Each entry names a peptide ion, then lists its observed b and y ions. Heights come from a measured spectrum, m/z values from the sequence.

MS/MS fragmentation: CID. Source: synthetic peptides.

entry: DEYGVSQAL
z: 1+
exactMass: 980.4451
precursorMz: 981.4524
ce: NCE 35
Peak m/z | norm. int. % | Ion
:-: | :-: | :-:
331.198 | 2 | y_3
408.140 | 2 | b_3
418.230 | 8 | y_4
465.162 | 4 | b_4
517.298 | 2 | y_5
564.230 | 16 | b_5
574.320 | 8 | y_6
651.262 | 7 | b_6
737.383 | 19 | y_7
779.321 | 21 | b_7
850.358 | 100 | b_8

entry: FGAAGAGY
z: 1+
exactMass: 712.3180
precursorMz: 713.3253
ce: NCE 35
Peak m/z | norm. int. % | Ion
:-: | :-: | :-:
205.097 | 1 | b_2
239.103 | 6 | y_2
276.134 | 7 | b_3
310.140 | 3 | y_3
347.171 | 8 | b_4
367.161 | 12 | y_4
404.193 | 22 | b_5
438.198 | 21 | y_5
475.230 | 100 | b_6
509.235 | 13 | y_6
532.251 | 31 | b_7
566.257 | 3 | y_7

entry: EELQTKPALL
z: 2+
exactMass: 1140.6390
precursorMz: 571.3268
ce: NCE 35
Peak m/z | norm. int. % | Ion
:-: | :-: | :-:
245.186 | 16 | y_2
259.092 | 18 | b_2
372.177 | 18 | b_3
385.742 | 18 | y_7^2
413.276 | 82 | y_4
442.284 | 32 | y_8^2
449.237 | 4 | b_8^2
500.235 | 28 | b_4
505.779 | 40 | b_9^2
506.806 | 4 | y_9^2
541.371 | 70 | y_5
601.283 | 26 | b_5
642.419 | 100 | y_6
729.378 | 34 | b_6
770.477 | 42 | y_7
883.561 | 32 | y_8
897.468 | 8 | b_8
1010.552 | 16 | b_9

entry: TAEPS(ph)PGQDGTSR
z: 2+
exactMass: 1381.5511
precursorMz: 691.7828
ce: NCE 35
Peak m/z | norm. int. % | Ion
:-: | :-: | :-:
302.135 | 3 | b_3
420.220 | 4 | y_4
492.693 | 13 | y_9^2
535.247 | 3 | y_5
541.219 | 100 | y_10^2
605.740 | 7 | y_11^2
641.259 | 1 | y_12^2
663.239 | 2 | b_6
817.380 | 4 | y_8
963.346 | 1 | b_9
984.378 | 1 | y_9
1081.431 | 12 | y_10

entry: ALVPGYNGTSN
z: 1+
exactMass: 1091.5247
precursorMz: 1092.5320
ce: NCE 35
Peak m/z | norm. int. % | Ion
:-: | :-: | :-:
601.334 | 1 | b_6
715.377 | 2 | b_7
809.342 | 100 | y_8
873.446 | 4 | b_9
908.411 | 9 | y_9
960.479 | 5 | b_10

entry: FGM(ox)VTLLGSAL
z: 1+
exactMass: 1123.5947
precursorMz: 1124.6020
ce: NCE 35
Peak m/z | norm. int. % | Ion
:-: | :-: | :-:
573.361 | 4 | y_6
665.333 | 15 | b_6
674.408 | 7 | y_7
773.477 | 4 | y_8
778.417 | 44 | b_7
835.438 | 21 | b_8
920.512 | 1 | y_9
922.470 | 33 | b_9
977.534 | 3 | y_10
993.507 | 100 | b_10